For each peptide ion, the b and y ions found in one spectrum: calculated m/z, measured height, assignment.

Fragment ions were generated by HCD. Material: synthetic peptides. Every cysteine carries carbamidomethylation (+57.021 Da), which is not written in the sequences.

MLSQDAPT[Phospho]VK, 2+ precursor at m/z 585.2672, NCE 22
[147.113,1000] <y1>
[245.132,4699] <b2>
[246.181,400] <y2>
[332.164,800] <b3>
[460.222,300] <b4>
[463.205,1600] <y8²⁺>
[519.747,600] <y9²⁺>
[524.248,1400] <y4>
[575.249,800] <b5>
[595.285,1000] <y5>
[710.312,1700] <y6>
[838.371,400] <y7>
[925.403,9999] <y8>
[1038.487,1200] <y9>

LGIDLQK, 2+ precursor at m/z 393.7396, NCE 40
[147.113,3623] <y1>
[171.113,9999] <b2>
[275.171,5219] <y2>
[284.197,145] <b3>
[388.255,4057] <y3>
[399.224,2898] <b4>
[503.282,3479] <y4>
[616.366,580] <y5>
[673.388,2319] <y6>

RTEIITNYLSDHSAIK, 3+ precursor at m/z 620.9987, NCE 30
[147.113,1999] <y1>
[260.197,200] <y2>
[278.166,400] <y5²⁺>
[307.187,400] <b5²⁺>
[331.234,200] <y3>
[357.711,1000] <b6²⁺>
[379.196,1000] <y7²⁺>
[387.199,1400] <b3>
[414.732,200] <b7²⁺>
[418.266,900] <y4>
[435.738,1700] <y8²⁺>
[496.264,1400] <b8²⁺>
[500.283,5297] <b4>
[517.269,900] <y9²⁺>
[555.325,1999] <y5>
[574.291,200] <y10²⁺>
[613.367,5600] <b5>
[624.815,200] <y11²⁺>
[670.352,1500] <y6>
[714.414,2300] <b6>
[722.365,700] <b12²⁺>
[757.384,9999] <y7>
[765.881,1300] <b13²⁺>
[801.400,1500] <b14²⁺>
[828.457,9398] <b7>
[857.942,1100] <b15²⁺>
[870.468,4599] <y8>
[991.521,4399] <b8>
[1033.531,1500] <y9>
[1104.605,200] <b9>
[1147.574,900] <y10>
[1191.637,200] <b10>
[1248.622,500] <y11>
[1306.664,500] <b11>